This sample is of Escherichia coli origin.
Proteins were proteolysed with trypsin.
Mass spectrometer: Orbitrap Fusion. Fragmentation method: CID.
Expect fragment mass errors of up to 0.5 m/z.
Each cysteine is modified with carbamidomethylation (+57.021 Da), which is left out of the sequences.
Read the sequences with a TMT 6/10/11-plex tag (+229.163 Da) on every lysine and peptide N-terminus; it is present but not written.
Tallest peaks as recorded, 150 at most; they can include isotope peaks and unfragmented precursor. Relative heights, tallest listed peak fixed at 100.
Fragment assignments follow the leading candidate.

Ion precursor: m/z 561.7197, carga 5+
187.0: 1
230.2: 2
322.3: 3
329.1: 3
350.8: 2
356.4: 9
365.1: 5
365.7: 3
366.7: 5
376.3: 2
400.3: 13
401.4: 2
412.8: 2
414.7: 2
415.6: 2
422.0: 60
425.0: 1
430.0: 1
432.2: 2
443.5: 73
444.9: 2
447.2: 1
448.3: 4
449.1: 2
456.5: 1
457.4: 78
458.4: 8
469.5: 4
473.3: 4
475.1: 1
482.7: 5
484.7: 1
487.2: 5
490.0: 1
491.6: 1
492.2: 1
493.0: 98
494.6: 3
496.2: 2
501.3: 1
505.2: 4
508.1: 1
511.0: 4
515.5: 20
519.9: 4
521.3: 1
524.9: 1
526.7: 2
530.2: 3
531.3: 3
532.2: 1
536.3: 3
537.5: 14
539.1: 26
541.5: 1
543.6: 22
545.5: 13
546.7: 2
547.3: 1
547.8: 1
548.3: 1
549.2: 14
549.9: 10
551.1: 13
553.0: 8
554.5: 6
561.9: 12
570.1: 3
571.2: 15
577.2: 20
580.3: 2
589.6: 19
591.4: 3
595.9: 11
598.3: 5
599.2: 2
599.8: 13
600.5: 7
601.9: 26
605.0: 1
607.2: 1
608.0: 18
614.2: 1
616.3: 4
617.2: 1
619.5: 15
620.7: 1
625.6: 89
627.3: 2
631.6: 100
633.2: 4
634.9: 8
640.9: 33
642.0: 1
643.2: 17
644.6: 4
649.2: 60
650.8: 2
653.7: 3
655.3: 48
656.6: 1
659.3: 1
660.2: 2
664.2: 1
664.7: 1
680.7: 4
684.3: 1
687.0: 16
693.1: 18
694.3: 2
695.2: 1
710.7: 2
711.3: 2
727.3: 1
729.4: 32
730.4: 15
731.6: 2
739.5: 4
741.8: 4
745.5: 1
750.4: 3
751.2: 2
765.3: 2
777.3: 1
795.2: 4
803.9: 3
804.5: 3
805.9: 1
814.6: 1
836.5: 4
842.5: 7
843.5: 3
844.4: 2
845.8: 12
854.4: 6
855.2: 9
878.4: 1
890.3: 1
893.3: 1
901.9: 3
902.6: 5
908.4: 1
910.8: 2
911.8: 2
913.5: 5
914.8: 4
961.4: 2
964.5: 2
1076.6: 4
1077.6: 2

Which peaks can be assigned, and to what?
443.5	y6(2+)
493.0	y7(2+)
599.8	y9(2+)
750.4	y12(2+)
543.6	y13(3+)
577.2	y14(3+)
631.6	y15(3+)
655.3	y16(3+)
616.3	b4
729.4	b5
842.5	b6
422.0	b6(2+)
913.5	b7
457.4	b7(2+)
1076.6	b8
598.3	b4-H2O
693.1	y11(2+) or y17(3+)
599.2	b4-H2O+i
617.2	b4+i
730.4	b5+i
843.5	b6+i
1077.6	b8+i

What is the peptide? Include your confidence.
TTPSIIAYTQDGETLVGQPAKR
Chance of being right: 99%
Next best: none

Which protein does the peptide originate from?
Chaperone protein DnaK (dnaK, P0A6Z0), residues 35 to 56.

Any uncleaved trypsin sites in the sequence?
1, after K21.